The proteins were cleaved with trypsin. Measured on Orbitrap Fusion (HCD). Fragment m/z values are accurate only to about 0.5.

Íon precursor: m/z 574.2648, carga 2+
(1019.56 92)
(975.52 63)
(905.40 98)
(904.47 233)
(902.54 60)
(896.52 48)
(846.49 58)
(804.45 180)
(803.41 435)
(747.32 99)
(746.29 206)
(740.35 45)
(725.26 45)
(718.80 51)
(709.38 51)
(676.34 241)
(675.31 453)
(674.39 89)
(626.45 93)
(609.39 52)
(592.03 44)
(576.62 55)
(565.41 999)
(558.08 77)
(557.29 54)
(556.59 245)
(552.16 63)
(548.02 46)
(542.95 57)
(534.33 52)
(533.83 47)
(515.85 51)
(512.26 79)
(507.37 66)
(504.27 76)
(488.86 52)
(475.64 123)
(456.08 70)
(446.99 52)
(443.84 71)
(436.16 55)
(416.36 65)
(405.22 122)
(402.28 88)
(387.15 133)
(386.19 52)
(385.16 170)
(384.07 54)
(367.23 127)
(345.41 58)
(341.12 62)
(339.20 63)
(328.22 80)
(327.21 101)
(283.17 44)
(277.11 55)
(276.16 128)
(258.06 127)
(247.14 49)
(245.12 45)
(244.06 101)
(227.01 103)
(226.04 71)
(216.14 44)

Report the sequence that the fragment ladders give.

The neutral mass of the precursor (m/z 574.2648, 2+) is 1146.515 Da.

y ladder, read from the C-terminal end, beginning with water plus a proton (19.018):
y2 276.16: +257.14 = a gap, perhaps A + W, or E + K/Q, or R + T
y3 405.22: +129.06 = E
y4 504.27: +99.05 = V
y6 675.31: +171.04 = a gap, perhaps G + N
y7 746.29: +70.98 = A
y8 803.41: +57.12 = G
y9 904.47: +101.06 = T
y10 1019.56: +115.09 = D
From the last y ion to the whole peptide (MH+): 127.96 = K/Q

Partial sequence: (K/Q)DTGA{171.04}VE{257.14}.

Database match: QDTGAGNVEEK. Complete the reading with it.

- GN: calculated 171.064, observed 171.04
- EK: calculated 257.138, observed 257.14
Calculated mass 1146.515 Da; observed 1146.515 Da.

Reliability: high, 99%
Peak labels:
mz,ion
216.14,a2
226.04,b2-H2O
227.01,b2-NH3
244.06,b2
276.16,y2
327.21,b3-H2O
384.07,b4-H2O
385.16,b4-NH3
386.19,b4-NH3 13C
387.15,y3-H2O
402.28,b4 or y8^2+
405.22,y3
504.27,y4
512.26,b6-H2O
565.41,p-H2O^2+
675.31,y6
676.34,y6 13C
725.26,b8-H2O
746.29,y7
747.32,y7 13C
803.41,y8
804.45,y8 13C
904.47,y9
905.40,y9 13C
1019.56,y10